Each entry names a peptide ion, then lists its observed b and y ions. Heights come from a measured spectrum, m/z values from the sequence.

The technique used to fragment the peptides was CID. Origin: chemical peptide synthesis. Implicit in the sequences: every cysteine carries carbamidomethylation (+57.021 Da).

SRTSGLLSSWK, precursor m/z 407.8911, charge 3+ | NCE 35
    122.57=1 [b2²⁺]
    147.11=7 [y1]
    167.10=1 [y2²⁺]
    173.10=3 [b3²⁺]
    244.14=3 [b2]
    245.12=3 [b5²⁺]
    254.13=13 [y4²⁺]
    301.67=41 [b6²⁺]
    310.67=42 [y5²⁺]
    333.19=3 [y2]
    345.19=5 [b3]
    358.21=84 [b7²⁺]
    401.72=91 [b8²⁺]
    420.22=16 [y3]
    432.22=3 [b4]
    439.24=1 [y8²⁺]
    445.24=2 [b9²⁺]
    489.24=17 [b5]
    507.26=100 [y4]
    538.28=4 [b10²⁺]
    567.82=2 [y10²⁺]
    602.33=59 [b6]
    620.34=20 [y5]
    715.41=6 [b7]
    733.42=1 [y6]
    889.47=1 [b9]
    978.53=1 [y9]

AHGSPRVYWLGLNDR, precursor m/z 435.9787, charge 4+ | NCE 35
    175.12=3 [y1]
    202.60=3 [y3²⁺]
    202.78=3 [b6³⁺]
    209.10=1 [b2]
    225.61=1 [b5²⁺]
    259.14=10 [y4²⁺]
    266.12=1 [b3]
    287.65=28 [y5²⁺]
    290.15=5 [y2]
    290.15=5 [b8³⁺]
    303.66=1 [b6²⁺]
    344.19=5 [y6²⁺]
    352.18=10 [b9³⁺]
    353.16=1 [b4]
    353.19=1 [b7²⁺]
    389.87=37 [b10³⁺]
    404.19=57 [y3]
    408.88=17 [b11³⁺]
    431.24=2 [y10³⁺]
    437.23=1 [y7²⁺]
    446.58=9 [b12³⁺]
    450.21=1 [b5]
    463.59=2 [y11³⁺]
    484.59=2 [b13³⁺]
    492.60=1 [y12³⁺]
    517.27=18 [y4]
    518.76=10 [y8²⁺]
    527.76=67 [b9²⁺]
    557.29=3 [y14³⁺]
    568.30=4 [y9²⁺]
    574.29=73 [y5]
    584.31=62 [b10²⁺]
    606.31=1 [b6]
    612.82=100 [b11²⁺]
    646.35=1 [y10²⁺]
    669.36=6 [b12²⁺]
    687.38=3 [y6]
    694.88=1 [y11²⁺]
    705.38=1 [b7]
    726.38=3 [b13²⁺]
    738.39=1 [y12²⁺]
    783.89=1 [b14²⁺]
    868.44=1 [b8]

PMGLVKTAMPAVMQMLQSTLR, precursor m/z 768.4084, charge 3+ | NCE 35
    229.10=1 [b2]
    286.12=2 [b3]
    288.20=14 [y2]
    359.22=2 [y6²⁺]
    364.21=1 [b7²⁺]
    389.25=19 [y3]
    399.21=7 [b4]
    424.74=2 [y7²⁺]
    465.25=2 [b9²⁺]
    476.28=65 [y4]
    488.77=7 [y8²⁺]
    498.27=11 [b5]
    513.78=4 [b10²⁺]
    549.30=12 [b11²⁺]
    554.29=16 [y9²⁺]
    598.83=42 [b12²⁺]
    603.82=6 [y10²⁺]
    604.34=69 [y5]
    626.37=11 [b6]
    639.34=3 [y11²⁺]
    664.35=24 [b13²⁺]
    687.87=23 [y12²⁺]
    717.43=69 [y6]
    727.42=7 [b7]
    728.38=66 [b14²⁺]
    753.39=20 [y13²⁺]
    788.90=7 [y14²⁺]
    793.90=54 [b15²⁺]
    798.45=10 [b8]
    839.43=7 [y15²⁺]
    848.47=42 [y7]
    850.44=50 [b16²⁺]
    903.48=6 [y16²⁺]
    914.47=100 [b17²⁺]
    929.49=40 [b9]
    953.01=7 [y17²⁺]
    976.52=43 [y8]
    1009.55=14 [y18²⁺]
    1038.06=36 [y19²⁺]
    1097.58=8 [b11]
    1103.58=4 [y20²⁺]
    1107.56=20 [y9]
    1196.65=19 [b12]
    1206.63=4 [y10]
    1277.67=1 [y11]
    1327.69=7 [b13]
    1374.72=1 [y12]
    1455.75=1 [b14]
    1505.76=1 [y13]
    1677.85=1 [y15]
    1699.88=1 [b16]

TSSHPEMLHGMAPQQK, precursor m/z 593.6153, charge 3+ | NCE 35
    189.09=1 [b2]
    202.12=1 [y3²⁺]
    207.09=1 [b4²⁺]
    250.65=1 [y4²⁺]
    275.17=1 [y2]
    276.12=1 [b3]
    286.16=1 [y5²⁺]
    320.14=1 [b6²⁺]
    380.19=1 [y7²⁺]
    403.23=1 [y3]
    413.18=8 [b4]
    442.20=1 [b8²⁺]
    448.72=15 [y8²⁺]
    500.28=12 [y4]
    505.27=1 [y9²⁺]
    510.73=19 [b9²⁺]
    539.24=12 [b10²⁺]
    571.32=14 [y5]
    604.76=6 [b11²⁺]
    635.31=1 [y11²⁺]
    639.27=2 [b6]
    640.28=20 [b12²⁺]
    683.83=100 [y12²⁺]
    688.81=2 [b13²⁺]
    702.36=7 [y6]
    752.84=18 [b14²⁺]
    759.38=37 [y7]
    770.31=2 [b7]
    795.88=21 [y14²⁺]
    816.87=11 [b15²⁺]
    839.40=2 [y15²⁺]
    883.40=15 [b8]
    896.44=5 [y8]
    1009.52=1 [y9]
    1020.46=1 [b9]
    1077.48=1 [b10]
    1140.57=1 [y10]
    1208.52=1 [b11]
    1269.61=1 [y11]
    1279.56=2 [b12]
    1366.66=1 [y12]
    1376.61=1 [b13]
    1504.67=1 [b14]

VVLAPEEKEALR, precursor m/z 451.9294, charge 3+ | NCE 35
    144.61=1 [y2²⁺]
    175.12=1 [y1]
    180.12=1 [y3²⁺]
    199.14=34 [b2]
    244.65=1 [y4²⁺]
    288.20=1 [y2]
    312.23=4 [b3]
    359.24=1 [y3]
    383.27=2 [b4]
    433.75=1 [b8²⁺]
    437.74=1 [y7²⁺]
    480.32=1 [b5]
    488.28=1 [y4]
    498.27=1 [b9²⁺]
    533.79=1 [b10²⁺]
    578.32=100 [y10²⁺]
    590.33=1 [b11²⁺]
    609.36=1 [b6]
    616.38=1 [y5]
    627.86=10 [y11²⁺]
    738.40=1 [b7]
    745.42=1 [y6]
    866.50=1 [b8]
    874.46=1 [y7]
    971.52=1 [y8]

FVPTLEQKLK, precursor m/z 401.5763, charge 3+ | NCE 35
    147.11=1 [y1]
    247.14=13 [b2]
    258.68=1 [y4²⁺]
    260.20=1 [y2]
    323.20=1 [y5²⁺]
    344.20=1 [b3]
    379.74=1 [y6²⁺]
    388.29=1 [y3]
    430.27=1 [y7²⁺]
    445.24=1 [b4]
    472.27=1 [b8²⁺]
    478.79=100 [y8²⁺]
    516.35=1 [y4]
    528.33=1 [y9²⁺]
    528.81=1 [b9²⁺]
    558.33=1 [b5]
    645.39=1 [y5]
    687.37=1 [b6]
    758.48=1 [y6]
    859.52=1 [y7]
    943.52=1 [b8]

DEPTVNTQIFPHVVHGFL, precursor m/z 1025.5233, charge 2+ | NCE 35
    336.19=1 [y3]
    342.13=1 [b3]
    443.18=1 [b4]
    473.25=8 [y4]
    542.25=3 [b5]
    572.32=5 [y5]
    583.33=1 [y10²⁺]
    647.36=1 [y11²⁺]
    656.29=2 [b6]
    671.39=4 [y6]
    690.33=1 [b12²⁺]
    754.90=5 [y13²⁺]
    757.34=2 [b7]
    789.40=2 [b14²⁺]
    804.44=6 [y14²⁺]
    808.45=10 [y7]
    857.93=14 [b15²⁺]
    885.39=6 [b8]
    886.44=8 [b16²⁺]
    903.49=100 [y16²⁺]
    905.50=63 [y8]
    959.98=35 [b17²⁺]
    968.01=19 [y17²⁺]
    998.48=19 [b9]
    1052.57=47 [y9]
    1145.55=11 [b10]
    1165.65=15 [y10]
    1242.60=1 [b11]
    1293.71=7 [y11]
    1379.66=4 [b12]
    1394.76=12 [y12]
    1478.73=4 [b13]
    1508.80=25 [y13]
    1577.80=8 [b14]
    1607.87=3 [y14]
    1708.92=1 [y15]
    1714.85=1 [b15]
    1771.88=1 [b16]
    1805.97=1 [y16]

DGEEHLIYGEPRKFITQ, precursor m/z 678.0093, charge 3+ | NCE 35
    248.12=5 [y2]
    302.10=6 [b3]
    341.15=1 [b6²⁺]
    361.21=1 [y3]
    397.69=1 [b7²⁺]
    431.14=4 [b4]
    445.27=100 [y7²⁺]
    479.22=3 [b8²⁺]
    507.73=2 [b9²⁺]
    508.28=2 [y4]
    538.30=17 [y9²⁺]
    568.20=22 [b5]
    619.83=42 [y10²⁺]
    620.78=44 [b11²⁺]
    636.37=9 [y5]
    681.28=11 [b6]
    698.83=5 [b12²⁺]
    732.91=81 [y12²⁺]
    762.88=5 [b13²⁺]
    792.47=15 [y6]
    794.37=45 [b7]
    801.44=44 [y13²⁺]
    836.41=22 [b14²⁺]
    865.96=52 [y14²⁺]
    889.53=13 [y7]
    892.95=35 [b15²⁺]
    930.49=10 [y15²⁺]
    943.48=50 [b16²⁺]
    957.43=19 [b8]
    1014.45=9 [b9]
    1018.57=1 [y8]
    1075.59=7 [y9]
    1143.50=36 [b10]
    1238.65=3 [y10]
    1240.55=1 [b11]
    1351.74=2 [y11]
    1396.65=1 [b12]
    1464.82=1 [y12]
    1524.74=1 [b13]

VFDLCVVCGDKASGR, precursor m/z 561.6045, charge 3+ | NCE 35
    175.12=1 [y1]
    232.14=1 [y2]
    247.14=7 [b2]
    259.66=1 [y5²⁺]
    317.17=1 [y6²⁺]
    319.17=1 [y3]
    345.68=4 [y7²⁺]
    362.17=7 [b3]
    390.21=2 [y4]
    425.70=4 [y8²⁺]
    475.23=11 [y9²⁺]
    475.26=11 [b4]
    518.30=3 [y5]
    524.76=8 [y10²⁺]
    604.78=25 [y11²⁺]
    633.33=2 [y6]
    635.29=1 [b5]
    647.30=1 [b11²⁺]
    661.32=10 [y12²⁺]
    682.82=1 [b12²⁺]
    690.35=1 [y7]
    718.83=100 [y13²⁺]
    726.34=1 [b13²⁺]
    734.35=3 [b6]
    792.37=17 [y14²⁺]
    833.42=1 [b7]
    850.38=1 [y8]
    949.45=1 [y9]
    993.45=1 [b8]
    1048.52=1 [y10]
    1050.47=1 [b9]
    1165.50=1 [b10]
    1208.55=1 [y11]

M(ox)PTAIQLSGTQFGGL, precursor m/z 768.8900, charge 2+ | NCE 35
    245.10=3 [b2]
    246.14=7 [y3]
    346.14=2 [b3]
    393.21=57 [y4]
    417.18=17 [b4]
    521.27=45 [y5]
    530.26=81 [b5]
    622.32=19 [y6]
    658.32=73 [b6]
    679.34=69 [y7]
    771.41=15 [b7]
    858.44=71 [b8]
    879.46=51 [y9]
    915.46=18 [b9]
    1007.52=87 [y10]
    1016.51=37 [b10]
    1120.60=14 [y11]
    1144.57=100 [b11]
    1191.64=4 [y12]
    1291.64=34 [b12]
    1292.68=24 [y13]
    1348.66=2 [b13]
    1389.74=1 [y14]
    1405.68=4 [b14]

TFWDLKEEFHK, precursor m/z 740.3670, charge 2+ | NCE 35
    249.12=8 [b2]
    284.17=4 [y2]
    345.17=1 [y5²⁺]
    396.21=2 [b6²⁺]
    409.21=1 [y6²⁺]
    431.24=13 [y3]
    435.20=5 [b3]
    465.76=8 [y7²⁺]
    523.27=3 [y8²⁺]
    525.25=1 [b8²⁺]
    550.23=15 [b4]
    560.28=13 [y4]
    598.78=5 [b9²⁺]
    616.31=100 [y9²⁺]
    663.31=12 [b5]
    667.31=32 [b10²⁺]
    689.33=34 [y5]
    791.41=2 [b6]
    817.42=30 [y6]
    920.45=11 [b7]
    930.50=31 [y7]
    1045.53=30 [y8]
    1049.49=19 [b8]
    1196.56=17 [b9]
    1231.61=24 [y9]
    1333.62=14 [b10]
    1378.68=1 [y10]

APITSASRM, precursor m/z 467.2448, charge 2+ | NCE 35
    150.06=4 [y1]
    169.10=15 [b2]
    276.13=1 [y5²⁺]
    282.18=21 [b3]
    306.16=4 [y2]
    326.66=1 [y6²⁺]
    383.20=34 [y7²⁺]
    383.23=34 [b4]
    392.72=44 [b8²⁺]
    393.19=44 [y3]
    431.73=66 [y8²⁺]
    464.23=1 [y4]
    541.30=5 [b6]
    551.26=67 [y5]
    628.33=1 [b7]
    652.31=100 [y6]
    765.39=36 [y7]
    784.43=9 [b8]
    862.45=1 [y8]